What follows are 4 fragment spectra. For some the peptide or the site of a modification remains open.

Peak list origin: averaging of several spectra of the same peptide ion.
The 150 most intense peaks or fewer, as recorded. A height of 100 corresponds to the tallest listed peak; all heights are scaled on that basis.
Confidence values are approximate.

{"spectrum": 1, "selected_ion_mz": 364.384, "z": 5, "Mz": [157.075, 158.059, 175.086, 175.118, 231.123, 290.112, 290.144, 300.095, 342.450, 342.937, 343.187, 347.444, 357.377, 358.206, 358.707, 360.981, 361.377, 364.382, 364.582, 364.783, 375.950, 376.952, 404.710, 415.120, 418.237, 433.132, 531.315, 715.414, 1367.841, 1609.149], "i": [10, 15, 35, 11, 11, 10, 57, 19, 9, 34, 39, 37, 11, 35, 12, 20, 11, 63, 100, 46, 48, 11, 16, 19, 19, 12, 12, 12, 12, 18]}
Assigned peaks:
  175.118 y1 +R
  290.144 y2 +D
  418.237 y3 +K
  358.206 y6++ +PSL
  433.132 b3 +W(ox)DD
  300.095 b2-H2O
  415.120 b3-H2O
  175.086 a1
  290.112 a2
  364.382 prec^5
  358.707 y6++ 13C
  364.582 prec^5 13C
  364.783 prec^5 13C2
Leading candidate: W(ox)DDKKHYNPSLKDR
P(correct): 65%
Runners-up: WDDKKH(ox)YNPSLKDR, probability 20%
The fragments leave the site open.

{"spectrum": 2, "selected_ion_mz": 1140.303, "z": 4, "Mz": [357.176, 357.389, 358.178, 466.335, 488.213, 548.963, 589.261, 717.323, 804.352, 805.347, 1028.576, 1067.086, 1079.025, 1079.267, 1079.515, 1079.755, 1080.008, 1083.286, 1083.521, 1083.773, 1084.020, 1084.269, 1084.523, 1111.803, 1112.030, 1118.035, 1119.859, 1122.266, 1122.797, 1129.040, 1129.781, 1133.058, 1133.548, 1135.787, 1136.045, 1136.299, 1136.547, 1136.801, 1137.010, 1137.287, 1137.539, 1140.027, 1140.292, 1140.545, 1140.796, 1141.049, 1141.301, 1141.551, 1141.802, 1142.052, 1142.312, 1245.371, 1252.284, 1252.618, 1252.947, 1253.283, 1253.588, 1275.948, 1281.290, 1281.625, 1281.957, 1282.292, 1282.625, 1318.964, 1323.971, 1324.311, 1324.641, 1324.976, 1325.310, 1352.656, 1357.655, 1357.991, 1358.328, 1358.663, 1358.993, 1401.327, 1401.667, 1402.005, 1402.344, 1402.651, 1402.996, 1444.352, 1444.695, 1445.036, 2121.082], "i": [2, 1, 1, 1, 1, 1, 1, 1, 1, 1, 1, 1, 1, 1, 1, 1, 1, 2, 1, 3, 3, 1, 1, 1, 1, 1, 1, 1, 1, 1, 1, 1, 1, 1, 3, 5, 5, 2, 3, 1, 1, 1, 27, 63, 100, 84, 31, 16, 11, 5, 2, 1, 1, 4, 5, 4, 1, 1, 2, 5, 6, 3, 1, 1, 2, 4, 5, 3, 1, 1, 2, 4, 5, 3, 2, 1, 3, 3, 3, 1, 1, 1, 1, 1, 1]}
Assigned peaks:
  1252.284 y34+++
  1281.290 y35+++ +S
  1323.971 y36+++ +Q
  1357.655 y37+++ +T
  1401.327 y38+++ +M
  357.176 b3 +DIQ
  488.213 b4 +M
  589.261 b5 +T
  717.323 b6 +Q
  804.352 b7 +S
  1136.547 b22-NH3++
  1135.787 prec-H2O++++
  1136.045 prec-NH3++++
  1140.292 prec++++
  358.178 b3 13C
  805.347 b7 13C
  1136.299 prec-NH3++++ 13C
  1140.545 prec++++ 13C
  1140.796 prec++++ 13C2
  1141.049 prec++++ 13C3
  1252.618 y34+++ 13C
  1252.947 y34+++ 13C2
  1253.283 y34+++ 13C3
  1281.625 y35+++ 13C
  1281.957 y35+++ 13C2
  1282.292 y35+++ 13C3
  1324.311 y36+++ 13C
  1324.641 y36+++ 13C2
  1324.976 y36+++ 13C3
  1357.991 y37+++ 13C
  1358.328 y37+++ 13C2
  1358.663 y37+++ 13C3
  1401.667 y38+++ 13C
  1402.005 y38+++ 13C2
  1402.344 y38+++ 13C3
Leading candidate: DIQMTQSPSTLSASVGDRVTITC(cam)SASSRVGYMHWYQQKPGK
P(correct): 60%
Runners-up: something else, probability 40%

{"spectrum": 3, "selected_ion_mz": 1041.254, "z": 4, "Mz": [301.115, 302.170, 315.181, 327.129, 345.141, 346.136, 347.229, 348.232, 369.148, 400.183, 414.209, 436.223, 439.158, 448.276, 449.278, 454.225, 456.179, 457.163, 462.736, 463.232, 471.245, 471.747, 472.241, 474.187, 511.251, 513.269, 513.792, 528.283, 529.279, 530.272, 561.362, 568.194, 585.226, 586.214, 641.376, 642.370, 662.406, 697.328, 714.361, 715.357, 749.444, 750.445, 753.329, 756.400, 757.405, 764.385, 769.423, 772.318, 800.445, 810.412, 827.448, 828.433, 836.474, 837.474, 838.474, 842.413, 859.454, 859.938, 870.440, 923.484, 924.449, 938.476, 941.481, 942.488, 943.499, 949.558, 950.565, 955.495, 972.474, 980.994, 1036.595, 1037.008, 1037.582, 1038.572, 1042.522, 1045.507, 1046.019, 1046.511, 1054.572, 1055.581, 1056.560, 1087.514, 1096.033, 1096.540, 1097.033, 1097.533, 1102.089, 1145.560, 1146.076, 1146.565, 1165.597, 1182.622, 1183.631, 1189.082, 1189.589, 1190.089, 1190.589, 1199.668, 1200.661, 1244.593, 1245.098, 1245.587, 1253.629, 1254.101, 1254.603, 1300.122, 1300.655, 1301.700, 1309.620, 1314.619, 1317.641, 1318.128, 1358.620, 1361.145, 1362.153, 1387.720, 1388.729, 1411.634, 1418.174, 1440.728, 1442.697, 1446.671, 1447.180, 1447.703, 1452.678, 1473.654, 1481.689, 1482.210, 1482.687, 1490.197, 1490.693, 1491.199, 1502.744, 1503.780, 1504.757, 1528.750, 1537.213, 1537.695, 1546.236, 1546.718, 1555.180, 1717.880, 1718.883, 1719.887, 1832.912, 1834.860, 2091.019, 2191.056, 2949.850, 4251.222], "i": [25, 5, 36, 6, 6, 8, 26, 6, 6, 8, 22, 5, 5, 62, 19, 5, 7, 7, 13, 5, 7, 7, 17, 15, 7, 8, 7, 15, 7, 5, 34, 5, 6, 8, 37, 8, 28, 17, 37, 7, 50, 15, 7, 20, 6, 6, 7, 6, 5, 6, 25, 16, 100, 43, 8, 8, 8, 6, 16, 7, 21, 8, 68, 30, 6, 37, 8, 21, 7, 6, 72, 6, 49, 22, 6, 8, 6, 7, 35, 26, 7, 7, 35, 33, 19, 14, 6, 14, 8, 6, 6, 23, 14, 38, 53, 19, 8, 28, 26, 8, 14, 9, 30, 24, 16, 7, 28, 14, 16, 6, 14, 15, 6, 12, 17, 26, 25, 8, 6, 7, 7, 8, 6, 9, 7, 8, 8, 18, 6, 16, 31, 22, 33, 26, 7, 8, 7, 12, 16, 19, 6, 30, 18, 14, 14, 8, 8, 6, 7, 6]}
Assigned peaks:
  347.229 y3 +LSK
  448.276 y4 +T
  561.362 y5 +L
  662.406 y6 +T
  749.444 y7 +S
  836.474 y8 +S
  949.558 y9 +L
  1036.595 y10 +S
  1199.668 y11 +Y
  1387.720 y13 +ST
  1502.744 y14 +D
  1717.880 y16 +SK
  859.454 y16++
  1832.912 y17 +D
  980.994 y18++ +Q
  1045.507 y19++ +E
  697.328 y19+++
  2191.056 y20 +T
  1096.033 y20++
  1145.560 y21++ +V
  1189.082 y22++ +S
  1253.629 y23++ +E
  1317.641 y24++ +Q
  1361.145 y25++ +S
  1418.174 y26++ +N
  1446.671 y27++ +G
  1490.197 y28++ +S
  414.209 b3 +VQW
  641.376 b5 +KV
  756.400 b6 +D
  870.440 b7 +N
  941.481 b8 +A
  471.245 b8++
  1054.572 b9 +L
  1528.750 b14
  1037.008 b19++
  1482.210 b27++
  1182.622 y11-NH3
  972.474 y18-NH3++
  1087.514 y20-NH3++
  1244.593 y23-H2O++
  1245.098 y23-NH3++
  1481.689 y28-NH3++
  1546.236 y29-NH3++
  923.484 b8-H2O
  924.449 b8-NH3
  462.736 b8-NH3++
  1165.597 b10-H2O
  1309.620 b12-H2O
  1473.654 b27-NH3++
  1555.180 b28-NH3++
  301.115 DNA internal
  302.170 STL internal
  315.181 WK internal
  327.129 SQE-H2O internal
  345.141 SQE internal
  346.136 SGNS internal
  400.183 VDNA internal
  474.187 TEQD internal
  529.279 WKVD internal
  348.232 y3 13C
  449.278 y4 13C
  463.232 b8-NH3++ 13C
  471.747 b8++ 13C
  642.370 b5 13C
  750.445 y7 13C
  757.405 b6 13C
  837.474 y8 13C
  838.474 y8 13C2
  942.488 b8 13C
  943.499 b8 13C2
  950.565 y9 13C
  1037.582 y10 13C
  1038.572 y10 13C2
  1046.019 y19++ 13C
  1046.511 y19++ 13C2
  1055.581 b9 13C
  1096.540 y20++ 13C
  1097.033 y20++ 13C2
  1097.533 y20++ 13C3
  1146.076 y21++ 13C
  1146.565 y21++ 13C2
  1183.631 y11-NH3 13C
  1189.589 y22++ 13C
  1190.089 y22++ 13C2
  1190.589 y22++ 13C3
  1200.661 y11 13C
  1245.587 y23-NH3++ 13C
  1318.128 y24++ 13C
  1388.729 y13 13C
  1447.180 y27++ 13C
  1447.703 y27++ 13C2
  1490.693 y28++ 13C
  1491.199 y28++ 13C2
  1546.718 y29-NH3++ 13C
  1718.883 y16 13C
  1719.887 y16 13C2
Leading candidate: VQWKVDNALQ(deam)SGNSQESVTEQDSKDSTYSLSSTLTLSK
P(correct): 80%
Runners-up: VQWKVDNALQSGN(deam)SQESVTEQDSKDSTYSLSSTLTLSK, probability 15%; VQWKVDNALQSGNSQ(deam)ESVTEQDSKDSTYSLSSTLTLSK, probability 5%
The fragments leave the site open.

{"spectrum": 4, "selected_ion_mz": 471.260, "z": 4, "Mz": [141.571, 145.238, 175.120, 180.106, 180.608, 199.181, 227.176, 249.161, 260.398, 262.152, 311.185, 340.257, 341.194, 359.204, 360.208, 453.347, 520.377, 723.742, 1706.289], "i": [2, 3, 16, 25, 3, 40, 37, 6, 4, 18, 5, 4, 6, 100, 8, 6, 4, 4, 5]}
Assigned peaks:
  175.120 y1 +R
  262.152 y2 +S
  359.204 y3 +P
  180.106 y3++
  227.176 b2 +LL
  340.257 b3 +I
  341.194 y3-H2O
  199.181 a2
  180.608 y3++ 13C
  360.208 y3 13C
Leading candidate: LLIYDTSK(hex)LASGVPSR
P(correct): 90%
Elemental formula: C83H140N20O29

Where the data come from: Frag. method: HCD.